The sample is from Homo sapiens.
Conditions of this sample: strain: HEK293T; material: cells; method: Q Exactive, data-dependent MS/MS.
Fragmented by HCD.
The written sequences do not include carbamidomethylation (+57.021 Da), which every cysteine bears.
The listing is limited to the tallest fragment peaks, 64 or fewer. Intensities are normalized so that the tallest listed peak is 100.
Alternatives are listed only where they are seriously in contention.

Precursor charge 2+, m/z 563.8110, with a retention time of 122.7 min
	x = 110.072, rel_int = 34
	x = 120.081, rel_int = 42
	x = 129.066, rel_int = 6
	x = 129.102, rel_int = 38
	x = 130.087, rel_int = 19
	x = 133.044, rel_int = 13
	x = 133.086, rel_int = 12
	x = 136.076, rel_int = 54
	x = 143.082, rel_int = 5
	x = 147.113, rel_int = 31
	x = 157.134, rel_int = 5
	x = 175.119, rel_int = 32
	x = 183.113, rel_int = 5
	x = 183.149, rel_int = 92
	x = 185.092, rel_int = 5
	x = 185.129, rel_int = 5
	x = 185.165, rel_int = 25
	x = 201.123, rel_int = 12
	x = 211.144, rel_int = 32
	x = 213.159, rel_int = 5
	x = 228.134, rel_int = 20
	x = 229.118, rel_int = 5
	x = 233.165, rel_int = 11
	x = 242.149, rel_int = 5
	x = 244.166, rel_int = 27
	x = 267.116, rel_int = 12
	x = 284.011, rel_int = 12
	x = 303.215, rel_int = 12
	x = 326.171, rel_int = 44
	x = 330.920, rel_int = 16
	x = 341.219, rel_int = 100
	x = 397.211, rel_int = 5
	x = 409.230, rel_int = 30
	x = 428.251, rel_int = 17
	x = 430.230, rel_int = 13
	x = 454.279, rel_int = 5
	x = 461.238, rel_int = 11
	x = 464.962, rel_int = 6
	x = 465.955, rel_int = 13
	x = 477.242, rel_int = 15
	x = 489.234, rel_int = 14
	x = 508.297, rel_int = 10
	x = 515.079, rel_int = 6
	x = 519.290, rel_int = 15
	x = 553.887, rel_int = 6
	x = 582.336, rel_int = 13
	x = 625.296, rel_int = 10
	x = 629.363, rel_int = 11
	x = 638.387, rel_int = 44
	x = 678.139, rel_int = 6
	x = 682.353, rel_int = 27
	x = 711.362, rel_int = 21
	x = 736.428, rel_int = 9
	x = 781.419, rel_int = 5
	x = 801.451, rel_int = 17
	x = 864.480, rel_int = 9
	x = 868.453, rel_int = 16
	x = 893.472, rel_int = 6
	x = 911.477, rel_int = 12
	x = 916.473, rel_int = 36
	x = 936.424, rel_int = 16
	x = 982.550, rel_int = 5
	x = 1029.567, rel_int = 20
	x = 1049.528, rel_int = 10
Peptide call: PLDYPLSPPK - confident
Chemical formula: C54H83N11O15 | Calculated mass: 1125.6070 Da | Precursor mass error: +0.4 ppm | Matched intensity: 52% | Species: Homo sapiens | Order not fixed by the main ion series: P5-L6
Fragment annotation: y1 at 147.113 | y2 at 244.166 | y3 at 341.219 | y4 at 428.251 | y6 at 638.387 | y7 at 801.451 | y8 at 916.473 | y9 at 1029.567 | b2 at 211.144 | b3 at 326.171 | b4 at 489.234 | y1-H2O at 129.102 | y1-NH3 at 130.087 | a2 at 183.149 | a4 at 461.238 | int. LS-H2O at 183.113 | int. SP at 185.092 | int. LS at 201.123 | int. LD at 229.118 | Imm-Y at 136.076